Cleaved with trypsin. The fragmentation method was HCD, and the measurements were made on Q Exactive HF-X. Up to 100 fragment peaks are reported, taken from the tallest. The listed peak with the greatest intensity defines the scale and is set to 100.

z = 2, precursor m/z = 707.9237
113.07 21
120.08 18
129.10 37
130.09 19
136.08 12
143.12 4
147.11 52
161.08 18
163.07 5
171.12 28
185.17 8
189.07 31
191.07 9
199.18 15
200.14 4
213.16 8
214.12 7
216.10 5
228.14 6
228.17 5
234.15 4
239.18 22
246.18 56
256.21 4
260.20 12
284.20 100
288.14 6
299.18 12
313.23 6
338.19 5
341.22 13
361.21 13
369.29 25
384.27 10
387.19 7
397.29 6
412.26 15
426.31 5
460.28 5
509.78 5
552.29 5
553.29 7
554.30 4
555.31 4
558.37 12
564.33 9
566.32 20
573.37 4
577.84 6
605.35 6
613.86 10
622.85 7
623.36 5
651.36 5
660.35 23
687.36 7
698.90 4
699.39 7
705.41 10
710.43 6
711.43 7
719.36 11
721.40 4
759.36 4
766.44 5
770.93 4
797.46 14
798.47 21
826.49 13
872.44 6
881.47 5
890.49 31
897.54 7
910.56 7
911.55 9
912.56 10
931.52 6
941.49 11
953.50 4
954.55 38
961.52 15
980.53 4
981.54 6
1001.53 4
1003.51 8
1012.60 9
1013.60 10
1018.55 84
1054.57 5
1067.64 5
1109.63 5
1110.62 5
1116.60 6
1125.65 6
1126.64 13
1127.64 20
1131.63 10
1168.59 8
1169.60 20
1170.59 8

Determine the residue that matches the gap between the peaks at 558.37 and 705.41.
Measured gap 147.04 versus residue mass 147.04: a match to methionine (M) with oxidation.

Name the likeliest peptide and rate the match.
* IGLIGAGQM[Oxidation]GGALLK (0.90)

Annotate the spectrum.
y1	147.11
y2	260.20
y6	558.37
y7	705.41
y9	890.49
y10	961.52
y11	1018.55
y11(2+)	509.78
y12	1131.63
y12(2+)	566.32
b2	171.12
b3	284.20
b4	397.29
b8	710.43
y1-18	129.10
y1-17	130.09
y4-18	426.31
y9-64	826.49
y11-64	954.55
y11-17	1001.53
y12-64	1067.64
b11-18	953.50
a2	143.12
a3	256.21
a4	369.29
int IGAG	299.18
int GLIG	341.22
Probably co-isolated: GMVNTISHLVDVK, 2+, precursor 706.89. Ions: b2 189.07, y2 246.18, b3 288.14, y3 361.21, y4 460.28, y5 573.37, y7 797.46, y10 1125.65